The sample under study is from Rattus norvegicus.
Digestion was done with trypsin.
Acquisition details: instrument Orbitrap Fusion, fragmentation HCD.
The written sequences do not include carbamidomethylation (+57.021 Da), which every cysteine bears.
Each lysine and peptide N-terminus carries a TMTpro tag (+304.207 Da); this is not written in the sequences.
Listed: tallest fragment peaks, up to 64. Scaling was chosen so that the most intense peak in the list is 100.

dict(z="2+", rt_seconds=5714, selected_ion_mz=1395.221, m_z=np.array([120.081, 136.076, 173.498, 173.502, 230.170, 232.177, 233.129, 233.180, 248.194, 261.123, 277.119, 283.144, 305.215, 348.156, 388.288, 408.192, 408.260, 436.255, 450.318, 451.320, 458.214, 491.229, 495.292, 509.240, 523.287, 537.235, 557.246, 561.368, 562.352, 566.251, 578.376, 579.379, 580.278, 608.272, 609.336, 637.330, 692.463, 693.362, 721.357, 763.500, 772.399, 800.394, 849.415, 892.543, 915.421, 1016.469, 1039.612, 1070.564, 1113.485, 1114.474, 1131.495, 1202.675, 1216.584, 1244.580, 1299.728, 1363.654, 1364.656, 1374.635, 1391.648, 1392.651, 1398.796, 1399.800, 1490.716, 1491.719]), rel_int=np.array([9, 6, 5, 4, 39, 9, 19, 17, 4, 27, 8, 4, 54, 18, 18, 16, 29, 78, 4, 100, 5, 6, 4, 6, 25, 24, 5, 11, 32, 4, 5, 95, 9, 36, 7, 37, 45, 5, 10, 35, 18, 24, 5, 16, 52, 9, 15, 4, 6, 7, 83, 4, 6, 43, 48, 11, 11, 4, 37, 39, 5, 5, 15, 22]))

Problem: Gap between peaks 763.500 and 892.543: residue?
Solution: For a gap of 129.043, the match is glutamate (E), with residue mass 129.043.

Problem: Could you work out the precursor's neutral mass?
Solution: Applying (m/z − 1.00728) × 2 yields 2788.427 Da.

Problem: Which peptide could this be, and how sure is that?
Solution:
1) MSNYDTDLFVPYFEAIQK: firm

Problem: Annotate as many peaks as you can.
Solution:
| m/z | ion |
|---|---|
| 451.32 | y1 |
| 579.38 | y2 |
| 1131.50 | b7 |
| 436.26 | b1 |
| 305.22 | intact tag |
| 915.42 | b5 |
| 1299.73 | y8 |
| 692.46 | y3 |
| 1244.58 | b8 |
| 1392.65 | b9+i |
| 637.33 | b3 |
| 1391.65 | b9 |
| 608.27 | internal PYFEA |
| 763.50 | y4 |
| 562.35 | y2-NH3 |
| 408.26 | a1 |
| 261.12 | internal PY |
| 523.29 | b2 |
| 800.39 | b4 |
| 537.24 | internal PYFE |
| 1491.72 | b10+i |
| 233.13 | internal PY-CO |
| 348.16 | internal FEA |
| 772.40 | a4 |
| 408.19 | internal PYF |
| 892.54 | y5 |
| 1490.72 | b10 |
| 1039.61 | y6 |
| 561.37 | y2-H2O |
| 1364.66 | a9+i |
| 1363.65 | a9 |
| 721.36 | internal PYFEAI |
| 1016.47 | b6 |
| 120.08 | imm F |
| 277.12 | internal FE |
| 609.34 | a3 |
| 1114.47 | b7-NH3 |
| 1216.58 | a8 |
| 1113.49 | b7-H2O |
| 136.08 | imm Y |
| 1399.80 | y9+i |
| 1398.80 | y9 |
| 495.29 | a2 |
| 1202.68 | y7 |

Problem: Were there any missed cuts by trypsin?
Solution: The peptide contains none.

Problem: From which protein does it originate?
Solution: Alanine--tRNA ligase, cytoplasmic (Aars1, P50475), residues 255 to 272.